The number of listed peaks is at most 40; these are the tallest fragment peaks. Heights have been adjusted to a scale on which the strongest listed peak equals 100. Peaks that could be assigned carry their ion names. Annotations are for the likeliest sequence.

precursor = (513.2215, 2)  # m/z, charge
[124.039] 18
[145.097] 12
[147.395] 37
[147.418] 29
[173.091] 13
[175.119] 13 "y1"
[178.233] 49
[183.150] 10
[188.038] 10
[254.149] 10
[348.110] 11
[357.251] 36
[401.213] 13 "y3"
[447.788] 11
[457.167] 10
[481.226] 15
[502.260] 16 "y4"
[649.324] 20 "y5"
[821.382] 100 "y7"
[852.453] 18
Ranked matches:
  GM(+15.99)GDFTPER, 99%
Matched intensity: 36%
Observed mass: 1024.428 Da
Stretches of unproven order: G1-M2, G3-D4, P7-E8

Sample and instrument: Organisms in this study: Spodoptera frugiperda and Trichoplusia ni. Sample conditions: strain: High Five; material: cells; extract: tryptic peptides, high pH reversed-phase prefractionated; method: MaxQuant Andromeda peak list, HCD FTMS. The protease here was trypsin. The peak lists were processed by MaxQuant, which moves fragments of known charge to their 1+ m/z.